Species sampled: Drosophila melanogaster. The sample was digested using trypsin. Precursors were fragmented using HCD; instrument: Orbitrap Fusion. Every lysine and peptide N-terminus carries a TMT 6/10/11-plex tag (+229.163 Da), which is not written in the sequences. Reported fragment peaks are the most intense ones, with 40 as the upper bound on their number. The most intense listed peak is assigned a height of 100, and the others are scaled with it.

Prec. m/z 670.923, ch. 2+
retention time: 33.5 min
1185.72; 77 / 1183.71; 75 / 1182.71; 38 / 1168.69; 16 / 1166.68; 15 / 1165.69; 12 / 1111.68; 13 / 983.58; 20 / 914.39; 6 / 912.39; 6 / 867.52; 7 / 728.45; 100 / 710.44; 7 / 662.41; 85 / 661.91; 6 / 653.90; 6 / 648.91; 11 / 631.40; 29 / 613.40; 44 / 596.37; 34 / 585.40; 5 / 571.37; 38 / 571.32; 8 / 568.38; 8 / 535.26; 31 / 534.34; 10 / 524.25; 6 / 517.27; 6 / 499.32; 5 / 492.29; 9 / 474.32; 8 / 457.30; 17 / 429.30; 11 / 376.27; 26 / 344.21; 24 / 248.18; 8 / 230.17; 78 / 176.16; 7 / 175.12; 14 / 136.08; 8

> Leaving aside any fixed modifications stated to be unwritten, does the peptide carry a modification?
No, none.

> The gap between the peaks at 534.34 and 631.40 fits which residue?
The residue mass of proline (P) is 97.05, which matches the gap of 97.06.

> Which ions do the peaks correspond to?
mz,ion
376.27,y1 +K
534.34,y3 +GT
631.40,y4 +P
728.45,y5 +P
499.32,y7^2 +LR
344.21,b1 +N
457.30,b2 +L
613.40,b3 +R
867.52,y6-NH3
596.37,b3-NH3
429.30,a2
585.40,a3
661.91,parent-H2O^2
662.41,parent-NH3^2
230.17,whole tag

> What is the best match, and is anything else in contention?
- NLRPPGTK, 99%

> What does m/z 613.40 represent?
m/z 613.40 corresponds to b3, i.e. the first 3 residues (NLR), charge 1+.

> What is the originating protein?
very-long-chain enoyl-CoA reductase (Tecr, Q95R45), residues 215 to 222 (shared; other genes: 1).